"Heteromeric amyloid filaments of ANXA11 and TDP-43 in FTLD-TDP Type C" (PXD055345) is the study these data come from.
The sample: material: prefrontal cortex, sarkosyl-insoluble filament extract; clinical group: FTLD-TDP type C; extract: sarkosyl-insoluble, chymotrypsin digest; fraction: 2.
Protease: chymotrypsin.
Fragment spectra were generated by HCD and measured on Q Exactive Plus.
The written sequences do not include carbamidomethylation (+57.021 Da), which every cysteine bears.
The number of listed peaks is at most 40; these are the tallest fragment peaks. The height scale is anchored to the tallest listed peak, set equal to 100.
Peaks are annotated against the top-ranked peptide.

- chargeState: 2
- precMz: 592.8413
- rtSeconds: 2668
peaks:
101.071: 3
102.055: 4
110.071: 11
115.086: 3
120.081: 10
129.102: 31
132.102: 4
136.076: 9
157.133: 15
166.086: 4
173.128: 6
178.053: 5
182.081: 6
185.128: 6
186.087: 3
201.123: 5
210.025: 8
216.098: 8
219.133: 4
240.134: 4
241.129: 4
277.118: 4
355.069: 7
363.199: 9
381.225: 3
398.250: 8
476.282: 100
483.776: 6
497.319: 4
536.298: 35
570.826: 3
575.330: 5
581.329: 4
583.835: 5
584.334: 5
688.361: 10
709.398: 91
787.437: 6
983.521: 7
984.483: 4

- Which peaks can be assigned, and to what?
  y1 = 132.102 | a2 = 157.133 | b2 = 185.128 | y2-H2O = 201.123 | y2 = 219.133 | b4-NH3 = 381.225 | b4 = 398.250 | y4 = 476.282 | b9++ = 483.776 | b5 = 497.319 | parent-H2O++ = 583.835 | parent-H2O++ iso1 = 584.334 | y6 = 688.361 | b7 = 709.398 | y7 = 787.437 | y9-NH3 = 983.521

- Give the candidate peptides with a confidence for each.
  AIGRVPDTRSL
Reliability: 0.99
Other candidates: none